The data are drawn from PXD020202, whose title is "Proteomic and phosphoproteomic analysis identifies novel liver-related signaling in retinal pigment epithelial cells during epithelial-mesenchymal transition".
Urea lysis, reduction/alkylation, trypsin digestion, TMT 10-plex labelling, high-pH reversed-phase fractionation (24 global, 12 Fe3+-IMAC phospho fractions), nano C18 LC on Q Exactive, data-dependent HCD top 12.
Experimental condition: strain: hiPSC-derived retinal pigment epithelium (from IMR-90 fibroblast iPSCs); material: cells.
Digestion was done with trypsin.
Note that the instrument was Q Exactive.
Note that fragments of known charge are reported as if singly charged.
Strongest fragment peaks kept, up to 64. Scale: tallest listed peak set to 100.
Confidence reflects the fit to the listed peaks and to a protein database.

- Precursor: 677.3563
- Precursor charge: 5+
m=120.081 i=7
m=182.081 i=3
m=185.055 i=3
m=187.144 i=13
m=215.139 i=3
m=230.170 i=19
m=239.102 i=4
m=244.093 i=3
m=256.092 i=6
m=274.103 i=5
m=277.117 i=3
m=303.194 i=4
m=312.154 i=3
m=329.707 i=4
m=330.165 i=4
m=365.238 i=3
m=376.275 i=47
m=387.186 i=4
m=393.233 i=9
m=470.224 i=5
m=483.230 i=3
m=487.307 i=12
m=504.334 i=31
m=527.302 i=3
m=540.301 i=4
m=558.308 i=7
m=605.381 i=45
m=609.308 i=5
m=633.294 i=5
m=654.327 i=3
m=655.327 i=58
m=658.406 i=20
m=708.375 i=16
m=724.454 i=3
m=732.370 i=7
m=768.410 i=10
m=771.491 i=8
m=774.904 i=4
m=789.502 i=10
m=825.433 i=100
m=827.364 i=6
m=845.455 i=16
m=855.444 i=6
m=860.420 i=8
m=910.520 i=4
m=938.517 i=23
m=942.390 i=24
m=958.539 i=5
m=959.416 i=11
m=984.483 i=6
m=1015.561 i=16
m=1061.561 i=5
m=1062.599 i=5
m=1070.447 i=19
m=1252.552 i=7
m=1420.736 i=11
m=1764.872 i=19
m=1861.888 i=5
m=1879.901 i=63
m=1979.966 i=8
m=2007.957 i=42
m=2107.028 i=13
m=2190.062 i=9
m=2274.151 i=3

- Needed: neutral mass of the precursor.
  3381.745 Da, from (m/z − 1.00728) × 5.

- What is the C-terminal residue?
  Lysine, K.

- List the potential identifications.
  [+229.1629]-YFDLGLPNRDQTDDQVTIDSALATQK[+229.1629]
Conf.: very strong

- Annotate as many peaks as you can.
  {"120.081": "immonium F", "187.144": "int TI-CO", "215.139": "int TI", "230.170": "tag ion", "244.093": "int DQ", "256.092": "int DSA-H2O", "274.103": "int DSA", "303.194": "y3++", "312.154": "int TID-H2O", "329.707": "y4-H2O++", "330.165": "int TID", "365.238": "a1", "376.275": "y1", "387.186": "int IDSA", "393.233": "b1", "483.230": "int PNRD", "487.307": "y2-NH3", "504.334": "y2", "540.301": "b2", "605.381": "y3", "655.327": "b3", "658.406": "y4-H2O", "768.410": "b4", "771.491": "y5-H2O", "774.904": "b11++", "789.502": "y5", "825.433": "b5", "910.520": "a6", "938.517": "b6", "1062.599": "y8", "1420.736": "b10", "1764.872": "b13", "1861.888": "b14-H2O", "1879.901": "b14", "1979.966": "a15", "2007.957": "b15", "2107.028": "b16", "2190.062": "b17-H2O"}

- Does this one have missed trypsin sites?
  1; cleavage was missed after R9.

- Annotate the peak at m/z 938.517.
  That peak, m/z 938.517, is b6: the first 6 residues (YFDLGL), charge 1+.

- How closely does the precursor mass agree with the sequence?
  -0.2 ppm, based on a calculated m/z of 677.3564.